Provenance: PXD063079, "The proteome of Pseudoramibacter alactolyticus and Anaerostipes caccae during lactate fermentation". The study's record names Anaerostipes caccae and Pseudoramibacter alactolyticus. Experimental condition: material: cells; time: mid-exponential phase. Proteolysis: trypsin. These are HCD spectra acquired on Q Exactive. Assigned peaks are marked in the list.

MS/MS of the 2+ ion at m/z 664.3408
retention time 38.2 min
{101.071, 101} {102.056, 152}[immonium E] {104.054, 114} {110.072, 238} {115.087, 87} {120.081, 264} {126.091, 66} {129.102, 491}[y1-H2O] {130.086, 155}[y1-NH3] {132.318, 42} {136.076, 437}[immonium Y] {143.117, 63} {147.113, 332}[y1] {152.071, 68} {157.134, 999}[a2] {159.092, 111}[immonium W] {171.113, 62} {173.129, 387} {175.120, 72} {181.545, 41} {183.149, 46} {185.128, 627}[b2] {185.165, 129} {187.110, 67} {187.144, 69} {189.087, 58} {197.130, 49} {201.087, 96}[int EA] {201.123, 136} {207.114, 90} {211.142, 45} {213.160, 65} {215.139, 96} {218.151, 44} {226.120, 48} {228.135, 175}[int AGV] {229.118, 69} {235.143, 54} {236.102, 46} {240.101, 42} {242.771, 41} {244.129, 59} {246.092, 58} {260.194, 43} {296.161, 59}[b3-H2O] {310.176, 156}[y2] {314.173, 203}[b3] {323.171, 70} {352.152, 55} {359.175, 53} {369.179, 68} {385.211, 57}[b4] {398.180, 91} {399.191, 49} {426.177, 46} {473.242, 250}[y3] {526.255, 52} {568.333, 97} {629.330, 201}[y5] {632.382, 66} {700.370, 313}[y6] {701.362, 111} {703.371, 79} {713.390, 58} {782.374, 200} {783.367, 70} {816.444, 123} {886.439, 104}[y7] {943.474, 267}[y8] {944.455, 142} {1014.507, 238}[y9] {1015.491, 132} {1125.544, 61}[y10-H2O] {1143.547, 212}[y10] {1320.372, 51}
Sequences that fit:
1. ALEAGWAGVYYK [very strong]
Formula: C64H90N14O17 | Calculated mass: 1326.6608 Da | Taxon: Anaerostipes caccae | Observed mass: 1326.667 Da | Residues the ladder does not order: A1-L2, G8-V9